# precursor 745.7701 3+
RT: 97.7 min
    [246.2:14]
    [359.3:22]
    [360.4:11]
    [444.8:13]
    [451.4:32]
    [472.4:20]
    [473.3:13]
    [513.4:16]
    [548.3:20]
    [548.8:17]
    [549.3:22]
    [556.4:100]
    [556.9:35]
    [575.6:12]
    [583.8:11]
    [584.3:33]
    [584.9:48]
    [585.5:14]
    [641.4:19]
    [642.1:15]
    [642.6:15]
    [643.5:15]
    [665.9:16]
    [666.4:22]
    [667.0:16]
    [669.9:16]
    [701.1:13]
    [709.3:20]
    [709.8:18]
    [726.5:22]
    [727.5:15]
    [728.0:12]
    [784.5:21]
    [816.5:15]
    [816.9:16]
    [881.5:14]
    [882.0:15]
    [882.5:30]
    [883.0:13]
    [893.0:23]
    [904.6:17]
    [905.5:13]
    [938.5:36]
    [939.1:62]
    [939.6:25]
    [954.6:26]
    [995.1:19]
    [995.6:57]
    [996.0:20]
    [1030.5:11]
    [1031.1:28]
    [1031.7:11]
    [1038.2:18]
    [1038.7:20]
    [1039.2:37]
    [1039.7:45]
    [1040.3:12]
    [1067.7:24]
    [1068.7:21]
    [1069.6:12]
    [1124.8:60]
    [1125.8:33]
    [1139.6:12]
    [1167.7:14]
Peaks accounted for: b4 2+ = 556.4; y8 = 1124.8; b5 2+ = 584.9; y8 isotope = 1125.8; y1 = 451.4; y6 = 954.6; y7 = 1067.7; b11 2+ = 893.0; b8 2+ = 726.5; y4 = 784.5; b6 2+ = 641.4; b7 2+ = 669.9; y3 = 727.5
Candidate: (+304.21)-K(+304.21)VC(+57.02)N(+0.98)GIGIGEFK(+304.21)
Posterior probability: 98%
Chemical formula: C82[13C]21H170N18[15N]6O27S; Backbone bonds with an ion: 7 of 11; Protein: Epidermal growth factor receptor (EGFR, P00533); Position in protein: 335-346; Neutral mass: 2234.288 Da; Residues whose order the peaks leave open: K1-N4, E10-F11

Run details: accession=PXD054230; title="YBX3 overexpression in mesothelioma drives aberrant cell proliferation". Organism(s): Homo sapiens. Experimental condition: material: cultured cells; extract: OOPS interface (RNA-bound proteins); mixed conditions: mesothelioma patient-derived cell lines 7T, 8T, 13T and healthy primary control cells. Peptides were generated by digestion with trypsin. Spectra were acquired by CID fragmentation; the instrument was Orbitrap Fusion Lumos. MS2 resolution: low (0.5 m/z tolerance).